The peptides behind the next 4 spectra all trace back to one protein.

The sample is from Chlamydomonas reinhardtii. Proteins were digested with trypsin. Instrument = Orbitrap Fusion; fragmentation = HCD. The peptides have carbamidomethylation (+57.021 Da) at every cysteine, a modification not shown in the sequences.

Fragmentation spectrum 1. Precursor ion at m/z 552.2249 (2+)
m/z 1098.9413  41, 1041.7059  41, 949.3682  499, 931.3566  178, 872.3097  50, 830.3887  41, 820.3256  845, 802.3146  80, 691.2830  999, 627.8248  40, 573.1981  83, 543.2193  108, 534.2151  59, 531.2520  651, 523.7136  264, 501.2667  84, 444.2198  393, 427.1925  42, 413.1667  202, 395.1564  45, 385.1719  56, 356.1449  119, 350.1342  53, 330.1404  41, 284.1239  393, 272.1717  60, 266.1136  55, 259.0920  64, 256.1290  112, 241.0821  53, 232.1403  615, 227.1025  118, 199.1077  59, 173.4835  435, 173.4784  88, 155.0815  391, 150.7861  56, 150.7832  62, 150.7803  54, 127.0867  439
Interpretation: GPEECSPDGR
Assignment confidence: 99%
Other contenders: none found
Fragment ions: a2 127.0867; b2 155.0815; PE-CO internal 199.1077; PE internal 227.1025; y2 232.1403; EE-H2O internal 241.0821; a3 256.1290; EE internal 259.0920; b3-H2O 266.1136; b3 284.1239; y3-NH3 330.1404; PEE internal 356.1449; a4 385.1719; b4-H2O 395.1564; b4 413.1667; y4-NH3 427.1925; y4 444.2198; y9++ 523.7136; y5 531.2520; precursor-H2O++ 543.2193; b5 573.1981; y6 691.2830; y7-H2O 802.3146; y7 820.3256; b8 872.3097; y8-H2O 931.3566; y8 949.3682

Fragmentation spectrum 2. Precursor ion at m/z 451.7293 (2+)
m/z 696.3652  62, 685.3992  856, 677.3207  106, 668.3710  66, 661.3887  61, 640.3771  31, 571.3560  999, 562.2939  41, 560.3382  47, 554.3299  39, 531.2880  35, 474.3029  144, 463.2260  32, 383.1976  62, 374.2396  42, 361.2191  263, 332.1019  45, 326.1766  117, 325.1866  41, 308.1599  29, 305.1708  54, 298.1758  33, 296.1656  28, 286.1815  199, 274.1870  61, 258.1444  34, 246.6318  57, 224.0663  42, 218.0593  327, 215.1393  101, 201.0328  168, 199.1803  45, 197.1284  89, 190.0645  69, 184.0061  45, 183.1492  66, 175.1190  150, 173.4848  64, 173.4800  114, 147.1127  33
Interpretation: GCNPISVR
Assignment confidence: 99%
Other contenders: none found
Fragment ions: y1 175.1190; a2 190.0645; b2 218.0593; y2 274.1870; y5++ 286.1815; PIS internal 298.1758; NPI internal 325.1866; b3 332.1019; y3 361.2191; y4 474.3029; y5-NH3 554.3299; y5 571.3560; y6-NH3 668.3710; y6 685.3992

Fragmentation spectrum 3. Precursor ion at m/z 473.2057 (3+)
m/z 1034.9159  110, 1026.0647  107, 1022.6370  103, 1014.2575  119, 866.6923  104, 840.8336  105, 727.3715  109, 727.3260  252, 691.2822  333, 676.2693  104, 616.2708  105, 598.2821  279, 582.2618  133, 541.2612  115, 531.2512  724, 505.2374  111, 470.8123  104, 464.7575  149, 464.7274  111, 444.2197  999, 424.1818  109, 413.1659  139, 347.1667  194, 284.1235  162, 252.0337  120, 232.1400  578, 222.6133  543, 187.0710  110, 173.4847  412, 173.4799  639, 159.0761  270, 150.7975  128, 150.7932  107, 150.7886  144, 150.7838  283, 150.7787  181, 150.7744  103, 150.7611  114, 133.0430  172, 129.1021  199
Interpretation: DAKGPEECSPDGR
Assignment confidence: 99%
Other contenders: none found
Fragment ions: C(cam) immonium 133.0430; a2 159.0761; b2 187.0710; y4++ 222.6133; y2 232.1400; GPE internal 284.1235; y3 347.1667; GPEE internal 413.1659; y4 444.2197; y5 531.2512; b6 598.2821; y11++ 616.2708; y6 691.2822; b7 727.3260

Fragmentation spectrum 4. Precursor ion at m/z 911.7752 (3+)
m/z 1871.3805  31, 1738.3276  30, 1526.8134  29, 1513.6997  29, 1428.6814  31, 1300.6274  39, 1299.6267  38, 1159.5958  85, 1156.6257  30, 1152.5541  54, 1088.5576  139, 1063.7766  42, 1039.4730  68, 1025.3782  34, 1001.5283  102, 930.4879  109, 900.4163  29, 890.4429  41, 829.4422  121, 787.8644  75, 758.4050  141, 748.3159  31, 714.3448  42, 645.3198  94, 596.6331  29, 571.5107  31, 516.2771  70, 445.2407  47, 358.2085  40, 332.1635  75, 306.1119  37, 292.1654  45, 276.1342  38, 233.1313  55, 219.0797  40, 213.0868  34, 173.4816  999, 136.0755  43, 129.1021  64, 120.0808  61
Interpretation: KYPDVSYADLFQM(ox)ASATAIEASGGPK
Assignment confidence: 99%
Other contenders: none found
Fragment ions: F immonium 120.0808; y1-H2O 129.1021; Y immonium 136.0755; PD internal 213.0868; M(ox)A internal 219.0797; FQ internal 276.1342; b2 292.1654; M(ox)AS internal 306.1119; y4 358.2085; y5 445.2407; y6 516.2771; y7 645.3198; b12++ 714.3448; y8 758.4050; b13++ 787.8644; y9 829.4422; precursor-CH4SO+++ 890.4429; y10 930.4879; y11 1001.5283; b9 1039.4730; y12 1088.5576; b10 1152.5541; y13 1159.5958; b11 1299.6267; b11 isotope 1300.6274

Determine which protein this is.
L-ascorbate peroxidase (apx1, O49822).

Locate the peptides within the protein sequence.
GCNPISVR (51-58), KYPDVSYADLFQMASATAIEASGGPK (111-136), DAKGPEECSPDGR (145-157), GPEECSPDGR (148-157).

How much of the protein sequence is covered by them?
Coverage by residue: 47 of 327 (14%).